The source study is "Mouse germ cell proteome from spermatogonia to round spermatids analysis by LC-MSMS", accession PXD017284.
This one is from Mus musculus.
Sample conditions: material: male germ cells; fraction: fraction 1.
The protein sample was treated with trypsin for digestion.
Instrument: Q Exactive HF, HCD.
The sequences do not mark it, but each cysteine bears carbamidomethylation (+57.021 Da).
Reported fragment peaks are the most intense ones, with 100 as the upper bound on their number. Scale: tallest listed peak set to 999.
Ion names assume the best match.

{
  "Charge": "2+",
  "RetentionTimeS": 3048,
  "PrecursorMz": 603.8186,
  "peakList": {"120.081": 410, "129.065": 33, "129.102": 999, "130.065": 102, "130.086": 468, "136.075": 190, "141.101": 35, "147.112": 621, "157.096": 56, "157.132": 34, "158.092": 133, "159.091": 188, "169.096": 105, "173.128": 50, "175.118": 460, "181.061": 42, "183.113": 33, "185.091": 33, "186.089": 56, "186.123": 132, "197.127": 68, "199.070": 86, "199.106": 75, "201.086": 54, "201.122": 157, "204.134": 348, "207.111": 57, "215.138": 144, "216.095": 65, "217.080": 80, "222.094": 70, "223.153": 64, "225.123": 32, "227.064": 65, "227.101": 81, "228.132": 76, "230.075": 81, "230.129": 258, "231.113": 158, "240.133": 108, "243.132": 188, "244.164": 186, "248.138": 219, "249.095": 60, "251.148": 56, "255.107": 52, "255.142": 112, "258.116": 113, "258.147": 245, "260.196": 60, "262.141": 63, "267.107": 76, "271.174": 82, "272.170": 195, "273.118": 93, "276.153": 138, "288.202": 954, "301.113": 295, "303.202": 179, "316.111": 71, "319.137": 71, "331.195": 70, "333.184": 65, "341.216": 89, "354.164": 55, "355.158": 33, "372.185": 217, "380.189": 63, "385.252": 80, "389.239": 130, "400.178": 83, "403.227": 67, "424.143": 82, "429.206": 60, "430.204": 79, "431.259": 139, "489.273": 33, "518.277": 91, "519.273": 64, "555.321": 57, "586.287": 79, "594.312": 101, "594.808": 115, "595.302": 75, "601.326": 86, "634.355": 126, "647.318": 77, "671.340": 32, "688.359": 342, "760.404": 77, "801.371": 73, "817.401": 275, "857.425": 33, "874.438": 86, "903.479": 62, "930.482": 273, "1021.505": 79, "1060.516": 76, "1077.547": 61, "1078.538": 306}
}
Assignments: y(1) +K (147.112) | y(2) +E (276.153) | y(3) +L (389.239) | y(4) +E (518.277) | y(5) +E (647.318) | y(6) +L (760.404) | y(7) +N (874.438) | y(8) +F (1021.505) | y(9) +G (1078.538) | b(2) +KG (186.123) | b(3) +F (333.184) | b(9) (1060.516) | y(1)-H2O (129.102) | y(1)-NH3 (130.086) | y(2)-H2O (258.147) | y(6)-NH3++ (372.185) | y(7)-NH3 (857.425) | y(7)-NH3++ (429.206) | b(2)-NH3 (169.096) | b(4)-NH3 (430.204) | b(6)-H2O (671.340) | b(7)-NH3 (801.371) | prec-H2O++ (594.808) | prec-NH3++ (595.302) | int. GFN (319.137) | immonium F (120.081)
First choice: KGFNLEELEK - 0.99
Formula: C54H87N13O18 | Calculated monoisotopic mass: 1205.6292 Da | Bond coverage: 9 of 9 | Neutral mass: 1205.623 Da